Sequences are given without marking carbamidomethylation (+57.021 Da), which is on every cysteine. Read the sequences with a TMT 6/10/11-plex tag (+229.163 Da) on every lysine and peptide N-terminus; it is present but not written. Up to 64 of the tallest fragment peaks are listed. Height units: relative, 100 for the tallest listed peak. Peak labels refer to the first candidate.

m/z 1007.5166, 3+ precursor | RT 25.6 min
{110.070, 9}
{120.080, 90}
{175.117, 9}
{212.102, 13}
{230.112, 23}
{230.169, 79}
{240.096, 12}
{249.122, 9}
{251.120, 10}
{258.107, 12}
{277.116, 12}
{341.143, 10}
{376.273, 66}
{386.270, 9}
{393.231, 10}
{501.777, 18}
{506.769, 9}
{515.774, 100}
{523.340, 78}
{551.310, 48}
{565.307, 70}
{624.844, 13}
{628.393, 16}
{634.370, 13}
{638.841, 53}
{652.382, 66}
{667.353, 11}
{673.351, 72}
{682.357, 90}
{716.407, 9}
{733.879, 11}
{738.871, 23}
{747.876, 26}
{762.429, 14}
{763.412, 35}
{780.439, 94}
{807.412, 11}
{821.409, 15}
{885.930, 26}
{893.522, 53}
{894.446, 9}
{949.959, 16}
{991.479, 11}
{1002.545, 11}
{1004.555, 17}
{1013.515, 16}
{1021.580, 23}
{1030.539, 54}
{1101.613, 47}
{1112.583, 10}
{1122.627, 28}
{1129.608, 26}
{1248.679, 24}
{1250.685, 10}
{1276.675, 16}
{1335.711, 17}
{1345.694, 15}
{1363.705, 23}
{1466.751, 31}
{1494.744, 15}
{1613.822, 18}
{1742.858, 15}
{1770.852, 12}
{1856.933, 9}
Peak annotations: {"120.08": "F immonium", "212.10": "int QT-H2O", "230.11": "int QT", "230.17": "whole tag", "240.10": "int EQ-H2O", "249.12": "int FE-CO", "258.11": "int EQ", "277.12": "int FE", "376.27": "y1", "386.27": "b1", "506.77": "b8-H2O^2", "515.77": "b8^2", "523.34": "y2", "565.31": "b9^2", "628.39": "b3", "634.37": "y3-H2O", "638.84": "b10^2", "652.38": "y3", "673.35": "b11-H2O^2", "682.36": "b11^2", "738.87": "b12-H2O^2", "747.88": "b12^2", "762.43": "y4-H2O", "763.41": "y4-NH3", "780.44": "y4", "821.41": "b13^2", "885.93": "b14^2", "893.52": "y5", "949.96": "b15^2", "991.48": "b16-H2O^2", "1002.55": "a8", "1004.56": "y6-NH3", "1013.52": "b8-NH3", "1021.58": "y6", "1030.54": "b8", "1101.61": "a9", "1112.58": "b9-NH3", "1122.63": "y7", "1129.61": "b9", "1248.68": "a10", "1250.69": "y8", "1276.68": "b10", "1335.71": "a11", "1345.69": "b11-H2O", "1363.71": "b11", "1466.75": "a12", "1494.74": "b12", "1742.86": "a14", "1770.85": "b14"}
Candidate sequences: {"RLEGGSSNVFSMFEQTQIQEFK": "tentative, 50%", "RIEGGSSNVFSMFEQTQIQEFK": "tentative, 50%"}
I/L variants: identical fragment masses.
Precursor neutral mass: 3019.528 Da

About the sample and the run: Proteolysis was carried out with trypsin. Peptide fragmentation: HCD.